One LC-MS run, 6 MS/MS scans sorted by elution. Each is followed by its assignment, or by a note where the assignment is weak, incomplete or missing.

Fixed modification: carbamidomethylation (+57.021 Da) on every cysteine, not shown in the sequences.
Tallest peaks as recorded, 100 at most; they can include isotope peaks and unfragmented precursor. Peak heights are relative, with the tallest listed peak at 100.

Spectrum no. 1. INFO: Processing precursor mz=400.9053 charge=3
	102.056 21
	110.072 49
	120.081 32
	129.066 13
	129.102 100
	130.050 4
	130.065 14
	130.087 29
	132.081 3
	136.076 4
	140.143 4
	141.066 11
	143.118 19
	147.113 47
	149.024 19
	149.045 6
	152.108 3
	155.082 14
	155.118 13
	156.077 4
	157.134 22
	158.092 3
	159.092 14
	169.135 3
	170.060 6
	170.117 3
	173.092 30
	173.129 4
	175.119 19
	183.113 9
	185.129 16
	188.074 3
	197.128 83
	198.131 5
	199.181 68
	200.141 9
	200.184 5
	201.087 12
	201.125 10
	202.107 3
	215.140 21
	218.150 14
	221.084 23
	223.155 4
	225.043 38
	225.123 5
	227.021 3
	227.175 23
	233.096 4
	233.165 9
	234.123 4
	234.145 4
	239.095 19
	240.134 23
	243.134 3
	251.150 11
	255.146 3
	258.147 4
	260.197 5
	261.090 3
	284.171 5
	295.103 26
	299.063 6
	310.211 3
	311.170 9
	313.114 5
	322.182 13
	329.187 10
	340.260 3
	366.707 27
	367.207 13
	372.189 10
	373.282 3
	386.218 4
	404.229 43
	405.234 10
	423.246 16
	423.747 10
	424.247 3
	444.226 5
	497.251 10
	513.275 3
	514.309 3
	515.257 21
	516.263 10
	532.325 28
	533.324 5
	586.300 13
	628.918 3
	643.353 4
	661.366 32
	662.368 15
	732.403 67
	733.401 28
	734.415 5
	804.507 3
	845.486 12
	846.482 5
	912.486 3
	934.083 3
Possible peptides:
  ELLLAEKWAK [confident]
Monoisotopic mass: 1199.6914 Da
Ion assignments: [(147.113, "y1"), (218.150, "y2"), (404.229, "y3"), (532.325, "y4"), (661.366, "y5"), (732.403, "y6"), (366.707, "y6++"), (845.486, "y7"), (423.246, "y7++"), (243.134, "b2"), (129.102, "y1-H2O"), (130.087, "y1-NH3"), (200.141, "y2-H2O"), (201.125, "y2-NH3"), (386.218, "y3-H2O"), (643.353, "y5-H2O"), (322.182, "y5-H2O++"), (225.123, "b2-H2O"), (102.056, "a1"), (215.140, "a2"), (340.260, "internal-LLL"), (444.226, "internal-EKW"), (515.257, "internal-AEKW"), (159.092, "imm W"), (367.207, "y6++ iso1"), (405.234, "y3 iso1"), (423.747, "y7++ iso1"), (424.247, "y7++ iso2"), (516.263, "internal-AEKW iso1"), (533.324, "y4 iso1"), (662.368, "y5 iso1"), (733.401, "y6 iso1"), (846.482, "y7 iso1")]

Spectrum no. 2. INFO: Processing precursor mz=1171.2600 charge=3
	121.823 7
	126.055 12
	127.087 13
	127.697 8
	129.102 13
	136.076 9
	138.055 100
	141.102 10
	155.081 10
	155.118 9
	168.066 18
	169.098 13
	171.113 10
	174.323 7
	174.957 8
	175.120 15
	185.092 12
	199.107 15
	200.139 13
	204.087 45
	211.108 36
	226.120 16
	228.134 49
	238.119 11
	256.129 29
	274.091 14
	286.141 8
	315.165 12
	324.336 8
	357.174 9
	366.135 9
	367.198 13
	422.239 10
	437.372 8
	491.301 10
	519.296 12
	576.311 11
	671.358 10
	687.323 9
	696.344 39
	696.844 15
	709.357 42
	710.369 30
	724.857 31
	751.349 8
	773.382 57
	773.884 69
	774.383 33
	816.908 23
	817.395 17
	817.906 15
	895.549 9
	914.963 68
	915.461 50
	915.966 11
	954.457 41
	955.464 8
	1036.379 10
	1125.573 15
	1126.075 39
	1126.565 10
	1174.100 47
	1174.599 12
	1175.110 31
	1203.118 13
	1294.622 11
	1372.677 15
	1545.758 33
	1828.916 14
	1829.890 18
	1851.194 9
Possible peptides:
  NLSPTPASPNQGPPPQVPVSPGPPKDSSAPGGPPER via the M+1 peak [possible]
  NLSPTPASPN[Deamidated]QGPPPQVPVSPGPPKDSSAPGGPPER [unlikely]
  NLSPTPASPNQ[Deamidated]GPPPQVPVSPGPPKDSSAPGGPPER [unlikely]
Ion assignments, assuming the first: [(175.120, "y1"), (709.357, "y7"), (954.457, "y10"), (1294.622, "y13"), (696.344, "y14++"), (724.857, "y15++"), (1545.758, "y16"), (773.382, "y16++"), (816.908, "y17++"), (1828.916, "y19"), (914.963, "y19++"), (1125.573, "y23++"), (1174.100, "y24++"), (228.134, "b2"), (315.165, "b3"), (211.108, "b2-NH3"), (751.349, "b8-NH3"), (200.139, "a2"), (127.087, "internal-GP-CO"), (141.102, "internal-PA-CO"), (155.081, "internal-GP"), (169.098, "internal-PA"), (171.113, "internal-PT-CO"), (185.092, "internal-SP"), (199.107, "internal-PT"), (226.120, "internal-PQ"), (238.119, "internal-PAS-H2O"), (256.129, "internal-PAS"), (286.141, "internal-SPT"), (357.174, "internal-TPAS"), (367.198, "internal-PTPA"), (422.239, "internal-PPQV"), (696.844, "y14++ iso1"), (773.884, "y16++ iso1"), (774.383, "y16++ iso2"), (915.461, "y19++ iso1"), (915.966, "y19++ iso2"), (955.464, "y10 iso1"), (1126.075, "y23++ iso1"), (1174.599, "y24++ iso1"), (1175.110, "y24++ iso2")]

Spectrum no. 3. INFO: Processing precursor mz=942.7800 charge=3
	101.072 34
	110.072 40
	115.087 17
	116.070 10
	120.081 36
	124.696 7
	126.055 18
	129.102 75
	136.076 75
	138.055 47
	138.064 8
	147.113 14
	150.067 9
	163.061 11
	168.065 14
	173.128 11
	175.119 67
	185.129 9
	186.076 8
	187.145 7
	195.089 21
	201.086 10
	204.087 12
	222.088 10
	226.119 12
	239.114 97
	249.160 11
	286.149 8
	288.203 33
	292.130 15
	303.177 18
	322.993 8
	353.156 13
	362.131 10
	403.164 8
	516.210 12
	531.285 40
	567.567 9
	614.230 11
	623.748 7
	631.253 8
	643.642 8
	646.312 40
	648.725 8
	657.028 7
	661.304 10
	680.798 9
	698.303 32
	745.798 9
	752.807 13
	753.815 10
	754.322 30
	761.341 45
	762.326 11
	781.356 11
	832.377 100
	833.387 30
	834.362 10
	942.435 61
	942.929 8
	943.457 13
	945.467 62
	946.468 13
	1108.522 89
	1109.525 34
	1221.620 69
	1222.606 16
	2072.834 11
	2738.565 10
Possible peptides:
  THNTCKAEGSEYQVLYIADDNEIR [probable]
Monoisotopic mass: 2825.2926 Da
Ion assignments: [(175.119, "y1"), (288.203, "y2"), (531.285, "y4"), (646.312, "y5"), (761.341, "y6"), (832.377, "y7"), (945.467, "y8"), (1108.522, "y9"), (1221.620, "y10"), (239.114, "b2"), (353.156, "b3"), (614.230, "b5"), (185.129, "internal-IA"), (201.086, "internal-AE"), (292.130, "internal-YQ"), (101.072, "imm Q"), (110.072, "imm H"), (136.076, "imm Y"), (833.387, "y7 iso1"), (946.468, "y8 iso1"), (1109.525, "y9 iso1")]

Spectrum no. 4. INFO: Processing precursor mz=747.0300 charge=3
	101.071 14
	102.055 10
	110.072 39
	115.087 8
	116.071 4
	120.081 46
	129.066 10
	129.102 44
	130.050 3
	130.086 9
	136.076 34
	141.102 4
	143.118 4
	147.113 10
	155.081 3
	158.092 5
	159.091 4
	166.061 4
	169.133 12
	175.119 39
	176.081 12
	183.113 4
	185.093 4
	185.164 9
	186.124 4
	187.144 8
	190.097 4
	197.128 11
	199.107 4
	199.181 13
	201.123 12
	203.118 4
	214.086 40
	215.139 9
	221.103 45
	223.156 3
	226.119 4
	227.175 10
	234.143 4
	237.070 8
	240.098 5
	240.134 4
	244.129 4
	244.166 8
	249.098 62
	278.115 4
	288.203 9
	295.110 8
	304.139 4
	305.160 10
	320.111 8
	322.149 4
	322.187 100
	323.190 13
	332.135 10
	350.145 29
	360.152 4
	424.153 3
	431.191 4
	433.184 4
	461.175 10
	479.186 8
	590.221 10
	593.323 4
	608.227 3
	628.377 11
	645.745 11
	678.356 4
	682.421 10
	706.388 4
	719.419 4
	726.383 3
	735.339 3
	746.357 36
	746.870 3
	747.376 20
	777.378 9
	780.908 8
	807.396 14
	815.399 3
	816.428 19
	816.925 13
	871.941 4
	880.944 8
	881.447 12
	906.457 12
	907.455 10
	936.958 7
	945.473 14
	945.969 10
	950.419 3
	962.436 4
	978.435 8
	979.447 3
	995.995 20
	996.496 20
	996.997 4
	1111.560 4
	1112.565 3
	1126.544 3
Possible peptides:
  [Gln->pyro-Glu]-QHTEEAIRQQEVEQLDFR [confident]
Monoisotopic mass: 2238.0665 Da
Ion assignments: [(175.119, "y1"), (322.187, "y2"), (678.356, "y5"), (807.396, "y6"), (906.457, "y7"), (780.908, "y12++"), (816.428, "y13++"), (880.944, "y14++"), (945.473, "y15++"), (995.995, "y16++"), (249.098, "b2"), (350.145, "b3"), (479.186, "b4"), (240.098, "b4++"), (608.227, "b5"), (158.092, "y1-NH3"), (305.160, "y2-NH3"), (871.941, "y14-H2O++"), (936.958, "y15-NH3++"), (332.135, "b3-H2O"), (461.175, "b4-H2O"), (590.221, "b5-H2O"), (221.103, "a2"), (322.149, "a3"), (101.071, "imm Q"), (102.055, "imm E"), (110.072, "imm H"), (120.081, "imm F"), (323.190, "y2 iso1"), (816.925, "y13++ iso1"), (881.447, "y14++ iso1"), (907.455, "y7 iso1"), (945.969, "y15++ iso1"), (996.496, "y16++ iso1"), (996.997, "y16++ iso2")]

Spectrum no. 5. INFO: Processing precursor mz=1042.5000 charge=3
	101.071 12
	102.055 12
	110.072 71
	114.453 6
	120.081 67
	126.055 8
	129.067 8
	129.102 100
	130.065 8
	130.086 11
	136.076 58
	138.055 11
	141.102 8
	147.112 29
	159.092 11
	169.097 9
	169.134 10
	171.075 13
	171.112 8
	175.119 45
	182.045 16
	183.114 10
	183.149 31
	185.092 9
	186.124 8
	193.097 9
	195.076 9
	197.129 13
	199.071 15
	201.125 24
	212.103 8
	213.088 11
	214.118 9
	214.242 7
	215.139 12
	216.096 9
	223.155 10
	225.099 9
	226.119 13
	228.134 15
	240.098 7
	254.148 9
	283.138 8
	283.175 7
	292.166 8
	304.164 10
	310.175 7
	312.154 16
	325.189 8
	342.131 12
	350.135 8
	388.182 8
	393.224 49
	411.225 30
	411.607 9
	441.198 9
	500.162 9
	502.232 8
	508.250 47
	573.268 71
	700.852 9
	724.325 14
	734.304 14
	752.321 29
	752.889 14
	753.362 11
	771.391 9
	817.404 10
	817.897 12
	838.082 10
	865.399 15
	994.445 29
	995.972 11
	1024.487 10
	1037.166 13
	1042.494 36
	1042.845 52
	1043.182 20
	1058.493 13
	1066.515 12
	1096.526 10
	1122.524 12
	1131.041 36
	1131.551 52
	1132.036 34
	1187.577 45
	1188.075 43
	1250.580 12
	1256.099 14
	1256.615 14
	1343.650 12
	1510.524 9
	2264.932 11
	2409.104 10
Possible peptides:
  [Gln->pyro-Glu]-QVTESSHLEQQLEEANAVRQELDDAFR [confident]
Monoisotopic mass: 3124.4697 Da
Ion assignments: [(175.119, "y1"), (393.224, "y3"), (508.250, "y4"), (752.889, "y13++"), (817.404, "y14++"), (1066.515, "y18++"), (1187.577, "y20++"), (1256.099, "y21++"), (312.154, "b3"), (441.198, "b4"), (752.321, "b7"), (865.399, "b8"), (994.445, "b9"), (1122.524, "b10"), (1250.580, "b11"), (1131.041, "b20++"), (193.097, "b2-H2O"), (734.304, "b7-H2O"), (1058.493, "b19-NH3++"), (183.114, "a2"), (724.325, "a7"), (1042.494, "precursor+++"), (101.071, "imm Q"), (102.055, "imm E"), (110.072, "imm H"), (120.081, "imm F"), (1131.551, "b20++ iso1"), (1188.075, "y20++ iso1")]

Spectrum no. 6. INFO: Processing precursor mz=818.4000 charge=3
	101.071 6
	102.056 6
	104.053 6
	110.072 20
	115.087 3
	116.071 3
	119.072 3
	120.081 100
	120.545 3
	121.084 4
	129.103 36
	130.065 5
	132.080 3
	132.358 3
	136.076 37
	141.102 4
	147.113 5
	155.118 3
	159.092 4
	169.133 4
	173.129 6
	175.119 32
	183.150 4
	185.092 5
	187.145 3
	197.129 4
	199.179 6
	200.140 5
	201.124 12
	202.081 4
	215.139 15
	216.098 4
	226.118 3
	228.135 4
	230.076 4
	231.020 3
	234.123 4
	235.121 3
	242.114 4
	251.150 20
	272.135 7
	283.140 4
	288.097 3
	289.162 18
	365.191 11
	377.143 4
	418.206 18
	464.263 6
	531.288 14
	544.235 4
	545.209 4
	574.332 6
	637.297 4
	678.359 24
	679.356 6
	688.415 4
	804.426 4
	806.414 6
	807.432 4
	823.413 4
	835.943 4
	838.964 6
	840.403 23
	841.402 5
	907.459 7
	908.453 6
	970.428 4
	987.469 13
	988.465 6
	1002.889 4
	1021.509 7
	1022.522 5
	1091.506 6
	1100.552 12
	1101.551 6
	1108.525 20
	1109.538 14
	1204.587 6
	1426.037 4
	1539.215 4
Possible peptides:
  LHNVFNDFLMLSNTQFIENR via the M+1 peak [probable]
Monoisotopic mass: 2451.2005 Da
Ion assignments: [(175.119, "y1"), (289.162, "y2"), (418.206, "y3"), (531.288, "y4"), (678.359, "y5"), (806.414, "y6"), (907.459, "y7"), (1021.509, "y8"), (1108.525, "y9"), (251.150, "b2"), (365.191, "b3"), (464.263, "b4"), (840.403, "b7"), (987.469, "b8"), (1100.552, "b9"), (272.135, "y2-NH3"), (1091.506, "y9-NH3"), (1204.587, "y10-NH3"), (970.428, "b8-NH3"), (173.129, "internal-LS-CO"), (201.124, "internal-LS"), (202.081, "internal-SN"), (216.098, "internal-NT"), (230.076, "internal-ND"), (377.143, "internal-FND"), (101.071, "imm Q"), (102.056, "imm E"), (104.053, "imm M"), (110.072, "imm H"), (120.081, "imm F"), (121.084, "imm F iso1"), (841.402, "b7 iso1"), (988.465, "b8 iso1"), (1022.522, "y8 iso1"), (1101.551, "b9 iso1"), (1109.538, "y9 iso1")]

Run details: Organism(s): Homo sapiens. Sample details: material: primary fibroblasts; treatment: interleukin 1-beta; extract: cytoplasmic fraction; method: Q Exactive, data-dependent, label-free. Proteolytic enzyme: trypsin. Spectra were acquired by HCD fragmentation.